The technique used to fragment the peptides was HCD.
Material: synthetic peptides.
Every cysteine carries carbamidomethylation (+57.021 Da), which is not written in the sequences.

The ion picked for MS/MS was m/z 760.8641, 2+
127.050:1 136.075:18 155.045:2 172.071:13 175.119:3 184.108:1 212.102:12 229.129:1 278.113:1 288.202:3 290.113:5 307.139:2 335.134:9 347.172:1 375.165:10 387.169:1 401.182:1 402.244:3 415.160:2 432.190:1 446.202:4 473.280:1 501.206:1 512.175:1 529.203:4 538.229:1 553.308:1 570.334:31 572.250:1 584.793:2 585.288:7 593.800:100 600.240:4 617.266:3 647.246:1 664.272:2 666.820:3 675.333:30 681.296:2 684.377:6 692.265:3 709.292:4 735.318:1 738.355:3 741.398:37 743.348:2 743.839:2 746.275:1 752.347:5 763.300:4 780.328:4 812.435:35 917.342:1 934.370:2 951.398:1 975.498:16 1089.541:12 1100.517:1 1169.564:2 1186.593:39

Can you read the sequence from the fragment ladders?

Precursor record: m/z 760.8641 | charge 2+ | neutral mass 1519.714 Da.

Series: y; read from: C-terminus; start: water plus a proton (19.018):
y1 175.119: +156.101 = R
y2 288.202: +113.083 = L/I
y3 402.244: +114.042 = N
y4 473.280: +71.036 = A
y5 570.334: +97.054 = P
y6 684.377: +114.043 = N
y7 741.398: +57.021 = G
y8 812.435: +71.037 = A
y9 975.498: +163.063 = Y
y10 1089.541: +114.043 = N
y11 1186.593: +97.052 = P
Between the last y ion and the whole peptide (MH+): 334.13 = an unread stretch

b ions: N-terminus first, starting mass one proton (1.007):
b2 172.071: +171.064 = a gap that may be G + N (this step gives no order)
b3 335.134: +163.063 = Y
b4 432.190: +97.056 = P
b6 709.292: +277.102 = a gap that may be N + Y (this step gives no order)
b7 780.328: +71.036 = A
b9 951.398: +171.070 = a gap that may be G + N (this step gives no order)

The steps fix <gap 171.064>YPNYAGNPANLR, where a mass stands for residues that they leave open. Leu and Ile weigh the same, so both are written L.

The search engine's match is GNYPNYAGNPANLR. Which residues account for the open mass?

171.064 Da is GN, whose residues add up to 171.064.
The whole peptide comes to 1519.717 Da, against 1519.714 measured.

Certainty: 0.99
Fragment matches:
mz,ion
175.119,y1
288.202,y2
402.244,y3
473.280,y4
570.334,y5
684.377,y6
741.398,y7
812.435,y8
975.498,y9
1089.541,y10
1186.593,y11
593.800,y11^2+
675.333,y12^2+
172.071,b2
335.134,b3
432.190,b4
709.292,b6
780.328,b7
951.398,b9
553.308,y5-NH3
1169.564,y11-NH3
585.288,y11-NH3^2+
666.820,y12-NH3^2+
155.045,b2-NH3
415.160,b4-NH3
529.203,b5-NH3
692.265,b6-NH3
763.300,b7-NH3
934.370,b9-NH3
307.139,a3
681.296,a6
752.347,p-NH3^2+
184.108,int. PN-CO
212.102,int. PN
278.113,int. NY
375.165,int. NYP
446.202,int. PNYA
538.229,int. YPNY
617.266,int. PNYAGN
136.075,immonium Y